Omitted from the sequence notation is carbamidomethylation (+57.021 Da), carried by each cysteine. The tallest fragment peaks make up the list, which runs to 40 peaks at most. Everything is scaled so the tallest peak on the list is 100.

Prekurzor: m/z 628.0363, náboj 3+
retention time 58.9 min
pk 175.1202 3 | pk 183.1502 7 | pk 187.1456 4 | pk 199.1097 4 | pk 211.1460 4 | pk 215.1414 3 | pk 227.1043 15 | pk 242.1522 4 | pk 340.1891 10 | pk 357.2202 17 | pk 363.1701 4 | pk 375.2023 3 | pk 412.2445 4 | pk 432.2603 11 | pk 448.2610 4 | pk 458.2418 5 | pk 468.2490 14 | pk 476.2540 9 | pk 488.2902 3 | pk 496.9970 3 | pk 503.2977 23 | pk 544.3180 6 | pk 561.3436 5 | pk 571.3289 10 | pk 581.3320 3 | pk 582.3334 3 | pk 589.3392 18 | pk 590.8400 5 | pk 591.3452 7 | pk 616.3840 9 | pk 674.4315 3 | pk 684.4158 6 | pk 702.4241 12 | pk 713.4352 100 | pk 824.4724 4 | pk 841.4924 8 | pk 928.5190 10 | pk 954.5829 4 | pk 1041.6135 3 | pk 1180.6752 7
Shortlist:
* ITGGFLLPELQPLAGSLR, probability 99%
Modifications: none
Calculated mass: 1881.0724 Da
Precursor mass error: +7.8 ppm
Intensity explained: 95%
Protein: PC-esterase domain-containing protein 1A (PCED1A, Q9H1Q7)
Position in protein: 190-207
Species: Homo sapiens
Observed mass: 1881.087 Da
Order taken from the database: I1-T2, G3-F5, P8-E9, G15-L17
Peak annotations:
  175.1202 y1 +R
  432.2603 y4 +GSL
  503.2977 y5 +A
  616.3840 y6 +L
  713.4352 y7 +P
  357.2202 y7^2+
  841.4924 y8 +Q
  954.5829 y9 +L
  1180.6752 y11 +PE
  590.8400 y11^2+
  215.1414 b2 +IT
  476.2540 b5 +GGF
  589.3392 b6 +L
  702.4241 b7 +L
  928.5190 b9 +PE
  1041.6135 b10 +L
  824.4724 y8-17
  412.2445 y8-18^2+
  582.3334 y11-17^2+
  458.2418 b5-18
  571.3289 b6-18
  684.4158 b7-18
  187.1456 a2
  448.2610 a5
  561.3436 a6
  674.4315 a7
  183.1502 int LP-28
  199.1097 int PE-28
  211.1460 int LP
  227.1043 int PE
  242.1522 int LQ
  340.1891 int LPE
  363.1701 int TGGF
  468.2490 int PELQ
  591.3452 y11^2+ iso1

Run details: The sample was prepared from Homo sapiens. Enzyme: trypsin. Fragmentation was done with HCD.